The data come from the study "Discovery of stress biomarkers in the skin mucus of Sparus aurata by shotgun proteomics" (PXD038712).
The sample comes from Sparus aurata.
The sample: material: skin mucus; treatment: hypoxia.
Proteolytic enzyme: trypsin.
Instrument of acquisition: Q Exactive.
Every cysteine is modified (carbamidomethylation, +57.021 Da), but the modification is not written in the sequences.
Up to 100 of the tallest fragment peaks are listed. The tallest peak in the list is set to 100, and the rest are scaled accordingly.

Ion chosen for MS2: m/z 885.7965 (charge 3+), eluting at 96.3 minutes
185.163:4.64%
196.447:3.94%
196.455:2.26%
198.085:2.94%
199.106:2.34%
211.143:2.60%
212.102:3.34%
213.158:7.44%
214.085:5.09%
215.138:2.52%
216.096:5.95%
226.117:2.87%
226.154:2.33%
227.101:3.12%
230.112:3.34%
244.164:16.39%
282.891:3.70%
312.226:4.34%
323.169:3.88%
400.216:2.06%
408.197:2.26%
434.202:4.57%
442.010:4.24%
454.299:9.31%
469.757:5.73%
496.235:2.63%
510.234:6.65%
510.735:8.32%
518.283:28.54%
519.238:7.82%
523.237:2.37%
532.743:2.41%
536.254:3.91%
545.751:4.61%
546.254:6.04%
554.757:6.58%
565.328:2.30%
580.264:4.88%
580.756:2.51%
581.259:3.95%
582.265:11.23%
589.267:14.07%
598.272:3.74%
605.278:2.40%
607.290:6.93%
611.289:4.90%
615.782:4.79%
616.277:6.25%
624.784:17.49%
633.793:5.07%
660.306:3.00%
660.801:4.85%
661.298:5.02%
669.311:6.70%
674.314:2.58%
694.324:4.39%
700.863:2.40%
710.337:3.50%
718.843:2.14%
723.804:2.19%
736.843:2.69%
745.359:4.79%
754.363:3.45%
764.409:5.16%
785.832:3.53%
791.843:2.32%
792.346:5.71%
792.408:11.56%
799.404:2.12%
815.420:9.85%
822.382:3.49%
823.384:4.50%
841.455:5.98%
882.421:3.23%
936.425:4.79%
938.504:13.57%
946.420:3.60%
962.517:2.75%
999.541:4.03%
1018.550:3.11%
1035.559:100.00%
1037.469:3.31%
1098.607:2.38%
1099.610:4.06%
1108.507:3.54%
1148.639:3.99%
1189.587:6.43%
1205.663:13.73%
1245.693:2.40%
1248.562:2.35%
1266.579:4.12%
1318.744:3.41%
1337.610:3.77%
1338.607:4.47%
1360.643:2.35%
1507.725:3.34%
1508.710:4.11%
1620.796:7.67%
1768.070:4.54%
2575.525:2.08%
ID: AAQHQASQNTASAALGLPPGAMQPLPK [secure, 99%]
PTMs: none | Calculated mass: 2654.3599 Da | Precursor mass error: +2.9 ppm | Intensity explained: 68% | Backbone bonds with an ion: 18 of 26 | Protein: Muscleblind-like splicing regulator 3 (MBNL3, A0A671TT03) | Protein's organism: Sparus aurata | Precursor neutral mass: 2654.368 Da | Residues whose order the peaks leave open: A1-H4, G20-Q23, P24-L25, P26-K27
Fragment matches:
- 1035.559: y10
- 518.283: y10(2+)
- 624.784: b13-H2O(2+)
- 244.164: y2
- 589.267: b12-H2O(2+)
- 1205.663: y12
- 938.504: y9
- 582.265: internal-PPGAMQ
- 454.299: y4
- 510.735: b10-H2O(2+) isotope
- 519.238: b10(2+)
- 1620.796: b17
- 607.290: b6
- 669.311: b14(2+)
- 510.234: b10-H2O(2+)
- 554.757: b11(2+)
- 546.254: b11-H2O(2+) isotope
- 841.455: y8
- 216.096: internal-SQ
- 469.757: y9(2+)
- 633.793: b13(2+)
- 661.298: b14-NH3(2+) isotope
- 660.801: b14-NH3(2+)
- 936.425: b9
- 745.359: b16-H2O(2+)
- 545.751: b11-H2O(2+)
- 1338.607: b14 isotope
- 694.324: b7
- 1266.579: b13
- 1148.639: y11
- 536.254: b5
- 323.169: internal-PPGA
- 1337.610: b14
- 598.272: b12(2+)
- 1108.507: b11
- 822.382: b8
- 754.363: b16(2+)
- 1318.744: y13
- 230.112: internal-ASA
- 1507.725: b16
- 212.102: internal-ASA-H2O
- 1037.469: b10
- 660.306: b14-H2O(2+)
- 198.085: internal-SQ-H2O
- 226.117: internal-QP
- 211.143: internal-LP
- 1248.562: b13-H2O
- 226.154: y2-H2O
- 565.328: y5-NH3
- 408.197: b4